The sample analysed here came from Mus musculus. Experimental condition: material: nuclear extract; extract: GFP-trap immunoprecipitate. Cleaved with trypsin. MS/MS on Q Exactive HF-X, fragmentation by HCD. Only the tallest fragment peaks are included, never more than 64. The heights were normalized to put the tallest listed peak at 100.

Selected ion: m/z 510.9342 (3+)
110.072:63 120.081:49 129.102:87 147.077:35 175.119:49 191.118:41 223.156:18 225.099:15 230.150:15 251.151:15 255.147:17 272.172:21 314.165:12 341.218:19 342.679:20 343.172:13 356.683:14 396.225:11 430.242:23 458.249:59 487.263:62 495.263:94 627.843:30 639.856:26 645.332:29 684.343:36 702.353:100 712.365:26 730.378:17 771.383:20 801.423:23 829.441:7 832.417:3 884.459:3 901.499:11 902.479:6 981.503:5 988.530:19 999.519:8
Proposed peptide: SSTKQPTVGGTGSAPR
Probability: 99%
Lower-ranked matches: nothing close
Error: +0.6 ppm | Matched intensity: 47% | Bond coverage: 8 of 15 | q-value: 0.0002
Peak assignments: a2 = 147.077, y1 = 175.119, internal TK = 230.150, y2-NH3 = 255.147, y2 = 272.172, y7-H2O++ = 314.165, y8-H2O++ = 342.679, b7-H2O++ = 356.683, y4 = 430.242, y5 = 487.263, y7 = 645.332, y8-H2O = 684.343, y8 = 702.353, b7-H2O = 712.365, b7 = 730.378, y9 = 801.423, b8 = 829.441, y10-H2O = 884.459, y11-H2O = 981.503, y11 = 999.519